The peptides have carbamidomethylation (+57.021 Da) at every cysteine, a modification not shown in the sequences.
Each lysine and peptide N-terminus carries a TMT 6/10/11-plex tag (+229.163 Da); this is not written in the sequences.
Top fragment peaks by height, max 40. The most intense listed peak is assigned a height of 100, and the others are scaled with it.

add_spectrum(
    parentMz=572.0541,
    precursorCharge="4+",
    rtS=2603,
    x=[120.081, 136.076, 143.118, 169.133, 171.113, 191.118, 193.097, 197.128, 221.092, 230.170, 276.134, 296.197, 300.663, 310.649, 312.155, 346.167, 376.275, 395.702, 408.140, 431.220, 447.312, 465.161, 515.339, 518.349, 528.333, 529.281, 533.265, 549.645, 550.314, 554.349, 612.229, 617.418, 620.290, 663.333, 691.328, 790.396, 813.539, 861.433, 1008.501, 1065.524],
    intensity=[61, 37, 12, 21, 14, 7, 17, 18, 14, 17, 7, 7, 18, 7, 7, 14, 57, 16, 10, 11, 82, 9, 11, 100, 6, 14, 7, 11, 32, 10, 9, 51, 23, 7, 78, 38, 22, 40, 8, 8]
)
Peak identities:
m/z 376.28: y1
m/z 447.31: y2
m/z 518.35: y3
m/z 617.42: y4
m/z 813.54: y6
m/z 620.29: b3
m/z 691.33: b4
m/z 790.40: b5
m/z 861.43: b6
m/z 1008.50: b7
m/z 1065.52: b8
m/z 663.33: a4
m/z 143.12: internal AV-CO
m/z 169.13: internal PV-CO
m/z 171.11: internal AV
m/z 193.10: internal GY-CO
m/z 197.13: internal PV
m/z 221.09: internal GY
m/z 276.13: internal AFG
m/z 296.20: internal PVV
m/z 312.16: internal DPV
m/z 408.14: internal YED
m/z 465.16: internal GYED
m/z 120.08: imm F
m/z 136.08: imm Y
m/z 230.17: whole tag
Peptide: ETCAVAFGYEDPVVAAK
Match confidence: almost certain
PTMs: only the fixed ones
Elemental formula: C97[13C]8H163N21[15N]2O31S
Bonds covered: 11 of 16
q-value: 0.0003
Protein: Large ribosomal subunit protein uL10 (rplJ, A0ABX6NLF8)
Location: 76-92
Species: Oceanidesulfovibrio marinus
Residues the ladder does not order: E1-C3, Y9-D11, P12-V13

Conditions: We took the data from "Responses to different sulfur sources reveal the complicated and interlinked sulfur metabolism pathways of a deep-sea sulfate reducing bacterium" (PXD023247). Organism(s): Oceanidesulfovibrio marinus. Conditions of this sample: run type: fraction series; strain: CS1; material: cells. Protein digestion was performed with trypsin. For these measurements the instrument was Q Exactive Plus and fragmentation was done by HCD.